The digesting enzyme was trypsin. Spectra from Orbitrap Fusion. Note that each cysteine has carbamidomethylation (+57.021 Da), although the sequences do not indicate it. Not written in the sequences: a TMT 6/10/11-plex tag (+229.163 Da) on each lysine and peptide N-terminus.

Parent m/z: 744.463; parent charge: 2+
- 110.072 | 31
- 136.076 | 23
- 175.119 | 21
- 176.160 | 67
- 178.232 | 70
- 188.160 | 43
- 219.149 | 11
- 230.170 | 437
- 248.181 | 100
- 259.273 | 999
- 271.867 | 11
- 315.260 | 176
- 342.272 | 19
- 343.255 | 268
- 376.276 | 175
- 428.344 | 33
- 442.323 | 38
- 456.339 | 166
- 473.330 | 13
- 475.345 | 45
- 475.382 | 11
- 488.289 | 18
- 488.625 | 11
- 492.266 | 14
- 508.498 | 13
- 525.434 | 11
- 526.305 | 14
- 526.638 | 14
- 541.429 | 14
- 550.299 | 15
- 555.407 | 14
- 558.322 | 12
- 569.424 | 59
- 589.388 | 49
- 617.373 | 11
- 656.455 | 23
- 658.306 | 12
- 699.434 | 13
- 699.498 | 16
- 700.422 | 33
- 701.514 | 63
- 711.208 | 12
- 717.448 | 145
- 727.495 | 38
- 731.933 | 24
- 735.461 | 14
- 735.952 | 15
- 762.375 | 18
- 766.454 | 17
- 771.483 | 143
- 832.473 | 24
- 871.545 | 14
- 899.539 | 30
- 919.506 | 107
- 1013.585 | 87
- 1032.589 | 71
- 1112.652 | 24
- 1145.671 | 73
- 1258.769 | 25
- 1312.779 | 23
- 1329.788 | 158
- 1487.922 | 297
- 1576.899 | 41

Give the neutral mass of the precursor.
Subtract 1.00728 from the m/z and multiply the result by 2: 1486.911 Da.

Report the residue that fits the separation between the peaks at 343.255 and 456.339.
That is a gap of 113.084, so it matches leucine or isoleucine (L/I) (residue mass 113.084).

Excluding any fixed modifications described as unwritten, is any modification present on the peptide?
None to report.

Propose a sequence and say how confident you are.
{"IILSDQNVK": 0.99}

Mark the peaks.
- 230.170: cleaved tag
- 315.260: a1
- 343.255: b1
- 376.276: y1
- 428.344: a2
- 456.339: b2
- 475.345: y2
- 541.429: a3
- 569.424: b3
- 589.388: y3
- 656.455: b4
- 699.434: y4-H2O
- 700.422: y4-NH3
- 717.448: y4
- 735.461: prec-H2O(2+)
- 735.952: prec-NH3(2+)
- 771.483: b5
- 832.473: y5
- 871.545: a6
- 899.539: b6
- 919.506: y6
- 1013.585: b7
- 1032.589: y7
- 1112.652: b8
- 1145.671: y8
- 1487.922: prec